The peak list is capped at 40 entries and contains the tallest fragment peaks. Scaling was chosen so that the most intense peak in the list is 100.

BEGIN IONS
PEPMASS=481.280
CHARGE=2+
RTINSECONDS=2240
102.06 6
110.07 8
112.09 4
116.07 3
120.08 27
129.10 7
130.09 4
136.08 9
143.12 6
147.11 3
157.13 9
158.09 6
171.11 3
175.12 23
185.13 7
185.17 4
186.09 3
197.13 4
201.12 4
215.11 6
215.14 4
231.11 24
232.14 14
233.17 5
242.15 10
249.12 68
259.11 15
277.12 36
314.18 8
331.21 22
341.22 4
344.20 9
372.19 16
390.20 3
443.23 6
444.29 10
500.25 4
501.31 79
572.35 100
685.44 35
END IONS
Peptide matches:
1. EFIAGIVGR: secure, 99%
Modified residues: none
Calculated monoisotopic mass: 960.5393 Da
Cleavages seen: 7 of 8
Neutral mass: 960.545 Da
Peak assignments:
175.12: y1
232.14: y2
331.21: y3
444.29: y4
501.31: y5
572.35: y6
685.44: y7
277.12: b2
390.20: b3
158.09: y1-NH3
215.11: y2-NH3
314.18: y3-NH3
259.11: b2-H2O
372.19: b3-H2O
443.23: b4-H2O
500.25: b5-H2O
102.06: a1
249.12: a2
143.12: int(GI-CO)
157.13: int(IA-CO)
171.11: int(GI)
185.13: int(IA)
242.15: int(IAG)
341.22: int(AGIV)
112.09: immonium R-NH3
120.08: immonium F

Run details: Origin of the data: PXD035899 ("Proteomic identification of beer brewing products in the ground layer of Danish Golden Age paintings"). Experimental condition: material: painting ground layer (canvas). enzyme=trypsin. MS instrument: Q Exactive HF | fragmentation: HCD.